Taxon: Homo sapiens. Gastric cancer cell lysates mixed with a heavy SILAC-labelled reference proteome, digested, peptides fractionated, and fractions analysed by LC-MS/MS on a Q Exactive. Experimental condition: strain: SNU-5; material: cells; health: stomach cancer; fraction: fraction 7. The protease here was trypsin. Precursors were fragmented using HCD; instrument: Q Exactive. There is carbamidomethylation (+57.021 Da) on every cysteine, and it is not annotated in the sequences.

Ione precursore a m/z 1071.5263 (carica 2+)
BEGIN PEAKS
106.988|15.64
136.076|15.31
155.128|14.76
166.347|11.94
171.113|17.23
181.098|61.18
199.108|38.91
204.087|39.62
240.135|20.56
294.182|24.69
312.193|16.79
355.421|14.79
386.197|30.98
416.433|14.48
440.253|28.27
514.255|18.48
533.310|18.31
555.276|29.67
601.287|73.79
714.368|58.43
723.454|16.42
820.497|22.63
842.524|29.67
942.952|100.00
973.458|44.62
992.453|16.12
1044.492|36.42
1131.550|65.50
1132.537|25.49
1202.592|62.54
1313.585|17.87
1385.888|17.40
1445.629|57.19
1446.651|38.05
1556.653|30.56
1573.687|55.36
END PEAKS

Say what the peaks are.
{"y1": 155.128, "y3": 386.197, "y4": 514.255, "y5": 601.287, "y6": 714.368, "y8": 973.458, "y9": 1044.492, "y10": 1131.550, "y11": 1202.592, "y17 2+": 942.952, "y12-NH3": 1313.585, "b3-H2O": 240.135, "int(PT-CO)": 171.113, "int(PT-H2O)": 181.098, "int(PT)": 199.108, "int(PTI-H2O)": 294.182, "int(PTI)": 312.193, "int(PTIQ)": 440.253, "int(PTIQD)": 555.276}

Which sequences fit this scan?
ASVPTIQDQASAMQLSQCAK(+8.01), probability 99%

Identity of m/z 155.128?
The m/z 155.128 peak is y1, meaning the last residue (K), charge 1+.

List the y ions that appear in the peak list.
y1, y3, y4, y5, y6, y8, y9, y10, y11 and y17.

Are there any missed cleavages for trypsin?
Missed sites: 0.